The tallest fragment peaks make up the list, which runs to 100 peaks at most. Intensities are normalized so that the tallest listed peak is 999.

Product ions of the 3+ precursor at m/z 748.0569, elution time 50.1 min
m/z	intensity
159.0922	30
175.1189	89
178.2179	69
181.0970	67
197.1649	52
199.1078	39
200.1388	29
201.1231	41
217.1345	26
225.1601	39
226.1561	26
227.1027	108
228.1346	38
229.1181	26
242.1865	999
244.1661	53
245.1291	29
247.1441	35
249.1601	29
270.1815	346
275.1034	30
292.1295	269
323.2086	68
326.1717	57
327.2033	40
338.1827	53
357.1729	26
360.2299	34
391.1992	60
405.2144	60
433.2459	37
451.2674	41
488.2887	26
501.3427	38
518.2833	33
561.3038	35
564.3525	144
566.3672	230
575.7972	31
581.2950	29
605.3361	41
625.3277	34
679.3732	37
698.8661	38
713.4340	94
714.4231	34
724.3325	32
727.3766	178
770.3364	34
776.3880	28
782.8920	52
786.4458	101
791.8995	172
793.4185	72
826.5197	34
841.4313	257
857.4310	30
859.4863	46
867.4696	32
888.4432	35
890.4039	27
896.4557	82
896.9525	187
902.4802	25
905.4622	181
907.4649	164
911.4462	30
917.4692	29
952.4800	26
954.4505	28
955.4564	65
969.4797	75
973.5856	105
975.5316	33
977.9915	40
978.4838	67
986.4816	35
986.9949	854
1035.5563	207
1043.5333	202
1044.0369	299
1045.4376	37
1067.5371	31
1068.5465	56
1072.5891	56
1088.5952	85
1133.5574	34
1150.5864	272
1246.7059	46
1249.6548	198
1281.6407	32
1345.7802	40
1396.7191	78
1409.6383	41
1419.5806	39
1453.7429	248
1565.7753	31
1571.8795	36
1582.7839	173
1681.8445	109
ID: (cam)-VLYQVEGFVDKNNDLLYR
Chance of being right: 0.75
Assignments: 175.12 (y1+); 200.14 (internal QV-CO); 201.12 (internal VE-CO); 228.13 (internal QV); 229.12 (internal VE); 242.19 (a2+); 247.14 (internal FV); 270.18 (b2+); 292.13 (internal YQ); 338.18 (y2+); 391.20 (internal YQV); 405.21 (internal LYQ); 433.25 (b3+); 451.27 (y3+); 518.28 (y8++); 561.30 (b4+); 564.35 (y4+); 575.80 (y9++); 625.33 (y10++); 679.37 (y5+); 698.87 (y11++); 727.38 (y12++); 776.39 (y6-NH3+); 782.89 (y13-H2O++); 791.90 (y13++); 793.42 (y6+); 841.43 (y14++); 896.46 (b15++); 896.95 (y15-NH3++); 905.46 (y15++); 907.46 (y7+); 977.99 (y16-H2O++); 978.48 (y16-NH3++); 986.99 (y16++); 1035.56 (y8+); 1043.53 (y17++); 1044.04 (y17++ 13C); 1133.56 (y9-NH3+); 1150.59 (y9+); 1249.65 (y10+); 1396.72 (y11+); 1453.74 (y12+); 1565.78 (y13-NH3+); 1582.78 (y13+); 1681.84 (y14+)

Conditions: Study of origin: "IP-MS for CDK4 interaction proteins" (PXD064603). This sample is of Homo sapiens origin. Sample conditions: strain: HEK-293T; material: cells; genotype: Flag empty vector; treatment: anti-Flag immunoprecipitation; time: 48 h after transfection; extract: Flag M2-agarose pull-down, SDS-PAGE. Cleaved with trypsin. Spectra were recorded on Orbitrap Fusion Lumos using HCD fragmentation.